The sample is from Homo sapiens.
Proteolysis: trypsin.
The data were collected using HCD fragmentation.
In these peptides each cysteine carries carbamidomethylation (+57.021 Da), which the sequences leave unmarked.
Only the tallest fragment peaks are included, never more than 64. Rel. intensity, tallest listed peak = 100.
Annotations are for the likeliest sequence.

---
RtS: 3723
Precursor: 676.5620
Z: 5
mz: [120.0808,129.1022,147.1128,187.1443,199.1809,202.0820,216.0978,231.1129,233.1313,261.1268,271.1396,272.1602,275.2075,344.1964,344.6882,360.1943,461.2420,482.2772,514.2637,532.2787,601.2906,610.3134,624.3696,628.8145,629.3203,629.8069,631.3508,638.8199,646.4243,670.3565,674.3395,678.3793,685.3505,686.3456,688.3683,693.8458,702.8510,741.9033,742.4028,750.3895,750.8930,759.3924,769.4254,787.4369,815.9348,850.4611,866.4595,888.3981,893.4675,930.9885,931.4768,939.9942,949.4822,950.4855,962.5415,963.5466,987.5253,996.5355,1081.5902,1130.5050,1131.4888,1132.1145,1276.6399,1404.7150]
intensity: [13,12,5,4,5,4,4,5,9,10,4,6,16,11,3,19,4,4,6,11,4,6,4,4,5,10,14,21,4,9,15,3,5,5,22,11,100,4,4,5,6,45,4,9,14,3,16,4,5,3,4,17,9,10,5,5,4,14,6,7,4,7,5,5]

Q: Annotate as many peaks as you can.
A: 120.0808 is F immonium | 129.1022 is y(1)-H2O | 147.1128 is y(1) | 202.0820 is int(NS) | 216.0978 is int(SQ) | 233.1313 is a(2) | 261.1268 is b(2) | 271.1396 is int(GVN) | 272.1602 is int(VTA) | 275.2075 is y(2) | 360.1943 is b(3) | 461.2420 is b(4) | 514.2637 is b(5)-H2O | 532.2787 is b(5) | 610.3134 is y(10)++ | 624.3696 is b(7)-CH4SO | 631.3508 is b(6) | 638.8199 is y(11)++ | 646.4243 is y(5) | 670.3565 is b(7)-H2O | 674.3395 is y(12)++ | 688.3683 is b(7) | 693.8458 is y(13)-H2O++ | 702.8510 is y(13)++ | 750.3895 is y(14)-H2O++ | 750.8930 is y(14)-H2O++ iso1 | 759.3924 is y(14)++ | 769.4254 is b(8)-H2O | 787.4369 is b(8) | 815.9348 is y(15)++ | 866.4595 is y(16)++ | 930.9885 is y(17)-H2O++ | 931.4768 is y(17)-NH3++ | 939.9942 is y(17)++ | 987.5253 is y(18)-H2O++ | 996.5355 is y(18)++ | 1081.5902 is y(20)++ | 1132.1145 is y(21)++ | 1276.6399 is y(11)

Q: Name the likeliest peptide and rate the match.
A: M[+15.9949]LVTAVGVNSQTGIIFTLLGAGGEEEEKKDKK [secure]

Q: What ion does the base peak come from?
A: m/z 702.8510 is labelled y(13)++, which refers to the last 13 residues (GAGGEEEEKKDKK), charge 2+.

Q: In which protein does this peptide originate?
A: Plasma membrane calcium-transporting ATPase 2 (ATP2B2, Q01814), residues 271 to 302.

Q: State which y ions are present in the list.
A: y1, y2, y5, y10, y11, y12, y13, y14, y15, y16, y17, y18, y20 and y21.